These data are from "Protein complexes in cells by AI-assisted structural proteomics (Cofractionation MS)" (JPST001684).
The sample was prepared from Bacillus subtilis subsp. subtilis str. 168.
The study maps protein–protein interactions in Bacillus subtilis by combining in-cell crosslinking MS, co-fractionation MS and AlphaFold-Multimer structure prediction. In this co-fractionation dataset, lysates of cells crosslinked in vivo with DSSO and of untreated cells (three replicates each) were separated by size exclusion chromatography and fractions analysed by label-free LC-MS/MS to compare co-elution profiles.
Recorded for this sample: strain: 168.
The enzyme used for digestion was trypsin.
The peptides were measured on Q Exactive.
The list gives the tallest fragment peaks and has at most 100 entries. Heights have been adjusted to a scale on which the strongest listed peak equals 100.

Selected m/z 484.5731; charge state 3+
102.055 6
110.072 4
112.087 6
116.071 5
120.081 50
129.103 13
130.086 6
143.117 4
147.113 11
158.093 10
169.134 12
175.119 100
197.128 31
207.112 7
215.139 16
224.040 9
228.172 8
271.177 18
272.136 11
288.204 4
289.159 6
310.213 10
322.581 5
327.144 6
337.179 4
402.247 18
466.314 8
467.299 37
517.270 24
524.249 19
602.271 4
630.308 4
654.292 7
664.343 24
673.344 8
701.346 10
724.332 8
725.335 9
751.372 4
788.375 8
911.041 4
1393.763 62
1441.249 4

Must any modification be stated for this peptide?
None to report.

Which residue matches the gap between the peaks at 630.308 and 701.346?
Difference 71.038, in line with alanine (A) (residue mass 71.037).

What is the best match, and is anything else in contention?
VMRENASFDINR [0.99]

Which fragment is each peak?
{"175.119": "y1", "289.159": "y2", "402.247": "y3", "517.270": "y4", "664.343": "y5", "751.372": "y6", "630.308": "b5", "701.346": "b6", "788.375": "b7", "158.093": "y1-NH3", "272.136": "y2-NH3", "524.249": "y9-H2O²⁺", "673.344": "a6", "102.055": "imm(E)", "112.087": "imm(R-NH3)", "120.081": "imm(F)"}

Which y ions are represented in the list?
y1, y2, y3, y4, y5 and y6.

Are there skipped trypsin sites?
missed=1; after R3.

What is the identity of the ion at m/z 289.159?
The signal at m/z 289.159 is annotated y2: the last 2 residues (NR), charge 1+.

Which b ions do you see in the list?
b5, b6 and b7.